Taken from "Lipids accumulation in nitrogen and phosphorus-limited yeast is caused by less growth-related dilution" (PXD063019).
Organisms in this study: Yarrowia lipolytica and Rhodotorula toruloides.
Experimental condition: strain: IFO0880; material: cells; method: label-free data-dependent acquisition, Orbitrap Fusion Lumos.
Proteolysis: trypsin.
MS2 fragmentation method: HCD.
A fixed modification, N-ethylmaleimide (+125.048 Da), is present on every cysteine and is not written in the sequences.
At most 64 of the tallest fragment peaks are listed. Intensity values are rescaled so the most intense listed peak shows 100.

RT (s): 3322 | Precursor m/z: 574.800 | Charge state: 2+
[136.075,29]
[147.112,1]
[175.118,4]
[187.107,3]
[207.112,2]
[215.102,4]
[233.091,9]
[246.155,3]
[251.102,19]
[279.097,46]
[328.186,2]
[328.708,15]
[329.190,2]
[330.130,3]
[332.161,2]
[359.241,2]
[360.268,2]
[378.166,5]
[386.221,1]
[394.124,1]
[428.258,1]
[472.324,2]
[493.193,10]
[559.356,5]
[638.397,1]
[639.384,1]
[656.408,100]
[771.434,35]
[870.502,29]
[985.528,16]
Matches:
#1 YDVDPSLIAR: 0.99
Mods: none; Chemical formula: C51H81N13O17; Theoretical neutral mass: 1147.5873 Da; Cleavages seen: 9 of 9; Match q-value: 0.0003; Measured neutral mass: 1147.585 Da; Residues whose order the peaks leave open: none
Peak assignments: 136.075 [Y immonium]; 175.118 [y1]; 187.107 [int. DV-CO]; 215.102 [int. DV]; 246.155 [y2]; 251.102 [a2]; 279.097 [b2]; 328.708 [y6++]; 330.130 [int. DVD]; 359.241 [y3]; 378.166 [b3]; 386.221 [y7++]; 472.324 [y4]; 493.193 [b4]; 559.356 [y5]; 638.397 [y6-H2O]; 639.384 [y6-NH3]; 656.408 [y6]; 771.434 [y7]; 870.502 [y8]; 985.528 [y9]